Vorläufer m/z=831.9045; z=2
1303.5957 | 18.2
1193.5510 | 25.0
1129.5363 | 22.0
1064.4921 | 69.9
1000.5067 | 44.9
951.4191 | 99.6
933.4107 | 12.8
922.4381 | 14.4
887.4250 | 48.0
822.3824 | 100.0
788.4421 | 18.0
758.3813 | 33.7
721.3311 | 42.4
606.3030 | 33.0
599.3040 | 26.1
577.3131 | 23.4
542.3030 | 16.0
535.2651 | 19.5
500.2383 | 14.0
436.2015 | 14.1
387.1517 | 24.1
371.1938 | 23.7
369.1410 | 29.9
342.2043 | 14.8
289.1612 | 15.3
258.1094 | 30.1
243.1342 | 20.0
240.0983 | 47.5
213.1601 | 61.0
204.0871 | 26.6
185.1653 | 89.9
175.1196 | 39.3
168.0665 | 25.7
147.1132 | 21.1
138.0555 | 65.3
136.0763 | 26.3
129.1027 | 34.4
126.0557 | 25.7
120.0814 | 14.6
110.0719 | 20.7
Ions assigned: [(175.1196, "y1"), (185.1653, "a2"), (213.1601, "b2"), (240.0983, "internal EQ-H2O"), (243.1342, "internal IE"), (258.1094, "internal EQ"), (289.1612, "y2"), (342.2043, "b3"), (369.1410, "internal EQE-H2O"), (371.1938, "internal IEQ"), (387.1517, "internal EQE"), (436.2015, "y3"), (500.2383, "internal IEQE"), (535.2651, "y4"), (542.3030, "y5-CH4SO"), (599.3040, "b5"), (606.3030, "y5"), (721.3311, "y6"), (758.3813, "y7-CH4SO"), (822.3824, "y7"), (887.4250, "y8-CH4SO"), (933.4107, "y8-H2O"), (951.4191, "y8"), (1000.5067, "y9-CH4SO"), (1064.4921, "y9"), (1193.5510, "y10"), (1303.5957, "y11-H2O")]
Candidate sequences:
#1 VIEQELETDAVM(ox)NR (confidence 99%)
Molecular formula: C68H115N19O27S; Theoretical neutral mass: 1661.7931 Da; Intensity explained: 75%; Bond coverage: 12 of 13; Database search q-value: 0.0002; Protein match: Syntaxin, putative (Tb09.211.3920, Q38DB7); Location: 178-191; Neutral mass: 1661.794 Da; Order not shown by the fragments: V1-I2

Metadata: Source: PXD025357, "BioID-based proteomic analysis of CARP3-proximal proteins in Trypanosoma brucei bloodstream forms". Taxonomy: Trypanosoma brucei. Digestion protease: trypsin. The instrument was Q Exactive. Fragments with a clear isotope pattern were recalculated as singly charged ions.